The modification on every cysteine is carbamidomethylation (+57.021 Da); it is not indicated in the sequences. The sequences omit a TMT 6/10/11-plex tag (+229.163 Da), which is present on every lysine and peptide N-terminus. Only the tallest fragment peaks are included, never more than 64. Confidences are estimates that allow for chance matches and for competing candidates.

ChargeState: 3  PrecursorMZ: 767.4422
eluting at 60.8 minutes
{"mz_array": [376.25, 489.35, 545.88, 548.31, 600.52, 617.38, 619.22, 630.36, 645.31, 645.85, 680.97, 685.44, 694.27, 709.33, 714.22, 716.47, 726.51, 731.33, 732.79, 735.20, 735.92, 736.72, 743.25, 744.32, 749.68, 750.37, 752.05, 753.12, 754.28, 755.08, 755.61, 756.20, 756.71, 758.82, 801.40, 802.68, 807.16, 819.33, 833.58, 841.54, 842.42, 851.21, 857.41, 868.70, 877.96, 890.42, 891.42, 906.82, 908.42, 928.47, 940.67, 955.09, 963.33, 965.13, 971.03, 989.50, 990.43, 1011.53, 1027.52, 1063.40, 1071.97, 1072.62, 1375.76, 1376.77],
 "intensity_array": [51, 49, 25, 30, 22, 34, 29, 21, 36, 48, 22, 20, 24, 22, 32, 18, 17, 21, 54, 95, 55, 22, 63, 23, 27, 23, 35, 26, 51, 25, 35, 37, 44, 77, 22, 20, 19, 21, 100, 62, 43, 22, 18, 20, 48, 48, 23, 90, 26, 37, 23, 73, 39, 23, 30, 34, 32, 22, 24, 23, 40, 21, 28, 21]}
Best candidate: AAEELFVTQAAVSHQIK
P(correct): 0.99
PTMs: only the fixed ones | Matched intensity: 35% | Bond coverage: 12 of 16 | Protein: Glycine cleavage system transcriptional activator (gcvA, P0A9F8) | Organism: Escherichia coli | Observed mass: 2299.305 Da | Residues whose order the peaks leave open: A1-A2, Q9-A10, S13-H14
Assigned peaks: 376.25: y1 +K, 489.35: y2 +I, 617.38: y3 +Q, 841.54: y5 +SH, 940.67: y6 +V, 1011.53: y7 +A, 965.13: y15^2+, 630.36: b4, 743.25: b5 +L, 890.42: b6 +F, 989.50: b7 +V, 545.88: b8^2+ +T, 645.85: b10^2+ +QA, 680.97: b11^2+ +A, 906.82: b15^2+, 963.33: b16^2+ +I, 833.58: b14-H2O^2+, 744.32: b5 13C, 891.42: b6 13C

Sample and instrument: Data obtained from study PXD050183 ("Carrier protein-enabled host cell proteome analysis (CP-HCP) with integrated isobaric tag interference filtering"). organism=Escherichia coli. DH5-alpha E. coli grown in LB, lysed, trypsin-digested, TMT-labelled and multiplexed with varying carrier proteome and BSA; analysed on Orbitrap Fusion by data-dependent MS2 or SPS-MS3 with real-time search. Cleavage enzyme: trypsin. Which instrument and fragmentation? Orbitrap Fusion and CID. Fragment masses are of low resolution, good to about 0.5 m/z.